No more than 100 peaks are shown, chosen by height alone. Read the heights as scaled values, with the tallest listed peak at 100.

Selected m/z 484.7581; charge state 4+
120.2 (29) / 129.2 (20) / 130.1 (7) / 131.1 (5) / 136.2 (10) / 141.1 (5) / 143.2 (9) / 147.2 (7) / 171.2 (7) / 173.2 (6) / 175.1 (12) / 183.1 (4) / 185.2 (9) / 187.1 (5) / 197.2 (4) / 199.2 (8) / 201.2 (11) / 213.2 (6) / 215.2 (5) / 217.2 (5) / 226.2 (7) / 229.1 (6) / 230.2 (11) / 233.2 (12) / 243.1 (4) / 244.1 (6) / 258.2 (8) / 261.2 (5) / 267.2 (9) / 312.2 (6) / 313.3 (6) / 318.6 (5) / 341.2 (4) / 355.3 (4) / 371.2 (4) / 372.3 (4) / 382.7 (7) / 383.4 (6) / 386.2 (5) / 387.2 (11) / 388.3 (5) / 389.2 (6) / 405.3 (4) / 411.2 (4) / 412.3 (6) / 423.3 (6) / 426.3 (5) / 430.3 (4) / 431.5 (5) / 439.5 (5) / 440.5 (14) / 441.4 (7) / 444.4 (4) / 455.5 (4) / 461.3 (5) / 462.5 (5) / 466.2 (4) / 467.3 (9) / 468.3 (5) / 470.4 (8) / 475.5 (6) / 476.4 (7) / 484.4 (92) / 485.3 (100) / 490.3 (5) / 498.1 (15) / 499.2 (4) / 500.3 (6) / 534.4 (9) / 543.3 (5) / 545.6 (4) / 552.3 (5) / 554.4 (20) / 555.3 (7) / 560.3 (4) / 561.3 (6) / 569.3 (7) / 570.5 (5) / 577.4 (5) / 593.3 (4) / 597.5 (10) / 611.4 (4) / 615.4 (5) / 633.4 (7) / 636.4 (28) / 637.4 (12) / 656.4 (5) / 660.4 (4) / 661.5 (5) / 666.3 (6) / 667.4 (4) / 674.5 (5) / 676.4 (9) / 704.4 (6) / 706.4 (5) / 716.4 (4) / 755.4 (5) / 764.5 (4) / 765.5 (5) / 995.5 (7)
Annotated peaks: 175.1 y1, 230.2 a2, 258.2 b2, 312.2 y2, 387.2 b3, 498.1 y8(2+), 500.3 b4, 554.4 y9(2+), 636.4 y5, 637.4 y5 isotope, 661.5 y11(2+), 716.4 b6, 764.5 y6
Candidate sequences: {"(cam)-TVELDTLLDDKPVQHR": 0.70, "TVE(cam)LDTLLDDKPVQHR": 0.15, "another sequence or form": 0.15}
The fragments leave the site open.
From protein: Gelsolin-like domain-containing protein (A0A913WVK9)
Position in protein: 113-128
Taxon: Exaiptasia diaphana

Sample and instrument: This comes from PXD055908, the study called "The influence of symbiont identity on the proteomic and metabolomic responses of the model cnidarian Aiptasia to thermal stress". Sample organism: Exaiptasia diaphana. Sample conditions: material: host tissue fraction (symbionts removed). The peptides come from proteins digested with trypsin. Fragmentation: HCD; instrument: Orbitrap Fusion Lumos. Fragment m/z values are accurate only to about 0.5.